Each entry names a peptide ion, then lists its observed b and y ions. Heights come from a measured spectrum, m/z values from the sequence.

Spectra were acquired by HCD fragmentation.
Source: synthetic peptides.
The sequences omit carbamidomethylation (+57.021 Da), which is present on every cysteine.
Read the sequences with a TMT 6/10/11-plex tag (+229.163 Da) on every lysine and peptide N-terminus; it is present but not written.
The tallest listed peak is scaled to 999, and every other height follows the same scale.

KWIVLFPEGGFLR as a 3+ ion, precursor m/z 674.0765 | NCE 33
(1433.794,20) y12
(1247.715,40) y11
(1245.812,50) b6
(1134.631,150) y10
(1098.744,60) b5
(1035.562,200) y9
(985.660,50) b4
(922.478,230) y8
(886.591,30) b3
(867.013,60) b11²⁺
(793.479,90) b10²⁺
(775.410,679) y7
(773.507,20) b2
(764.968,10) b9²⁺
(736.458,80) b8²⁺
(678.357,70) y6
(623.410,649) b6²⁺
(587.428,40) b1
(549.876,999) b5²⁺
(549.314,180) y5
(493.334,779) b4²⁺
(492.293,10) y4
(461.743,60) y8²⁺
(443.799,659) b3²⁺
(388.208,200) y7²⁺
(387.257,240) b2²⁺
(294.218,110) b1²⁺
(288.203,10) y2
(175.119,130) y1

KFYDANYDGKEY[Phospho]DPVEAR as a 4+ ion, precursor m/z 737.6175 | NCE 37
(1475.757,10) b8
(1197.667,20) b6
(1189.071,10) b13²⁺
(1083.624,10) b5
(1058.419,20) y8
(1012.587,50) b4
(968.438,50) y14²⁺
(929.376,20) y7
(925.117,50) b17³⁺
(901.438,60) b16³⁺
(875.898,30) y12²⁺
(858.424,60) b15³⁺
(825.401,50) b14³⁺
(794.366,20) y11²⁺
(793.050,589) b13³⁺
(766.893,30) b9²⁺
(754.708,50) b12³⁺
(738.382,739) b8²⁺
(736.853,260) y10²⁺
(708.342,20) y9²⁺
(686.347,20) y6
(680.869,70) b7²⁺
(673.698,70) b11³⁺
(630.684,60) b10³⁺
(599.337,190) b6²⁺
(587.428,20) b1
(571.320,999) y5
(542.316,90) b5²⁺
(506.797,599) b4²⁺
(474.267,10) y4
(449.284,70) b3²⁺
(375.199,110) y3
(367.752,60) b2²⁺
(294.218,60) b1²⁺
(246.156,420) y2
(175.119,180) y1

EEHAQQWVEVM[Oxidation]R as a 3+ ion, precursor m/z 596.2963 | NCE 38
(963.472,20) y7
(952.469,20) b6
(835.413,40) y6
(824.410,50) b5
(696.351,150) b4
(683.833,20) b9²⁺
(649.334,70) y5
(625.314,230) b3
(619.312,20) b8²⁺
(569.778,50) b7²⁺
(550.265,80) y4
(488.255,380) b2
(476.738,290) b6²⁺
(421.223,220) y3
(412.709,509) b5²⁺
(359.213,100) b1
(348.679,270) b4²⁺
(322.154,20) y2
(313.161,999) b3²⁺
(175.119,100) y1

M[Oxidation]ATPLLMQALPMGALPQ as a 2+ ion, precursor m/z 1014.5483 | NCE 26
(1784.967,150) b15
(1671.883,50) b14
(1315.732,629) b10
(1202.647,130) b9
(1131.610,60) b8
(1003.552,40) b7
(872.511,110) b6
(759.427,60) b5
(713.365,220) y7
(549.290,60) b3
(357.213,110) y3
(244.129,999) y2
(147.076,80) y1

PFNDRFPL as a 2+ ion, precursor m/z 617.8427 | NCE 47
(761.394,90) y6
(703.361,659) b4
(647.351,80) y5
(588.334,210) b3
(532.324,380) y4
(474.291,380) b2
(430.235,220) b5²⁺
(376.223,110) y3
(229.155,999) y2
(132.102,40) y1

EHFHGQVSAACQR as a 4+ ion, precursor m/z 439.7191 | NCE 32
(837.421,30) b5
(780.399,50) b4
(692.314,160) y6
(643.340,160) b3
(611.812,60) b9²⁺
(605.282,430) y5
(576.293,60) b8²⁺
(534.245,529) y4
(532.777,230) b7²⁺
(496.272,150) b2
(483.243,999) b6²⁺
(463.208,569) y3
(419.214,300) b5²⁺
(390.703,180) b4²⁺
(384.531,70) b8³⁺
(359.213,50) b1
(322.498,70) b6³⁺
(303.178,170) y2
(267.626,50) y4²⁺
(232.108,40) y3²⁺
(175.119,140) y1

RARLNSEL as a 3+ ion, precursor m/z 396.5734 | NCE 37
(802.442,43) y7
(528.809,304) b7²⁺
(464.288,282) b6²⁺
(457.308,65) b2
(420.772,586) b5²⁺
(386.271,109) b1
(363.750,239) b4²⁺
(307.208,195) b3²⁺
(193.639,130) b1²⁺
(132.102,999) y1

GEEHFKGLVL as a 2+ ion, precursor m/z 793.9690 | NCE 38
(1300.746,60) y9
(1042.661,140) y7
(905.602,170) y6
(829.404,180) b5
(758.534,200) y5
(728.422,509) b9²⁺
(682.336,330) b4
(678.887,999) b8²⁺
(622.345,649) b7²⁺
(593.835,410) b6²⁺
(545.277,340) b3
(416.234,220) b2
(344.254,170) y3
(287.192,70) b1
(231.170,90) y2

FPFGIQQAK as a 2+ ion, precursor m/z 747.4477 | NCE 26
(1117.657,989) y8
(1047.583,60) b7
(1020.604,50) y7
(919.524,60) b6
(873.536,120) y6
(816.514,40) y5
(791.465,110) b5
(703.430,200) y4
(678.381,70) b4
(621.360,70) b3
(575.371,120) y3
(559.332,450) y8²⁺
(510.806,10) y7²⁺
(474.291,30) b2
(447.313,120) y2
(377.239,999) b1
(376.276,160) y1

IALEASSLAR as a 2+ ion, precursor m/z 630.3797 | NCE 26
(1085.640,320) b9
(1014.603,150) b8
(917.505,999) y9
(901.519,280) b7
(846.468,370) y8
(814.487,110) b6
(733.384,200) y7
(727.455,150) b5
(656.418,460) b4
(604.341,539) y6
(533.304,50) y5
(527.375,180) b3
(414.291,300) b2
(343.254,689) b1
(246.156,40) y2
(175.119,490) y1

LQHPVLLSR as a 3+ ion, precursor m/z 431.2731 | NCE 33
(684.440,480) y6
(608.372,490) b3
(587.388,460) y5
(488.319,999) y4
(471.313,969) b2
(459.292,40) b6²⁺
(402.750,60) b5²⁺
(375.235,200) y3
(353.216,20) b4²⁺
(343.254,260) b1
(342.724,230) y6²⁺
(304.690,130) b3²⁺
(262.151,70) y2
(175.119,100) y1

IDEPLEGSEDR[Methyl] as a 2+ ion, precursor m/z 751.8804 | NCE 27
(1314.626,350) b10
(1199.599,180) b9
(1160.507,170) y10
(1045.480,340) y9
(983.525,50) b7
(926.503,250) b6
(916.437,360) y8
(797.461,140) b5
(706.300,50) y6
(587.324,579) b3
(577.258,310) y5
(458.281,809) b2
(343.254,360) b1
(304.162,490) y2
(189.135,999) y1

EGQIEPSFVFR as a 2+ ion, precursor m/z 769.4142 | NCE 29
(1363.710,90) b10
(1216.641,100) b9
(1179.616,190) y10
(1122.594,30) y9
(1117.573,100) b8
(994.536,110) y8
(970.504,70) b7
(881.452,130) y7
(786.419,999) b5
(752.409,889) y6
(657.377,230) b4
(655.356,20) y5
(568.324,30) y4
(544.293,270) b3
(421.256,40) y3
(416.234,130) b2
(359.213,410) b1
(322.187,70) y2
(175.119,410) y1

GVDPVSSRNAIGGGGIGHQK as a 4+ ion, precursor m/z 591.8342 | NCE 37
(862.468,591) b17²⁺
(834.461,163) y15²⁺
(833.957,204) b16²⁺
(777.415,734) b15²⁺
(748.905,82) b14²⁺
(698.415,204) y4
(697.408,41) b5
(663.687,82) b19³⁺
(663.372,122) b11²⁺
(641.393,122) y3
(622.017,632) y17³⁺
(621.001,61) b18³⁺
(612.357,82) y11²⁺
(606.830,102) b10²⁺
(598.340,102) b4
(571.312,41) b9²⁺
(520.296,122) y9²⁺
(504.334,775) y2
(501.287,999) b3
(434.764,41) y6²⁺
(386.260,41) b2
(376.276,510) y1
(349.711,285) y4²⁺
(321.200,469) y3²⁺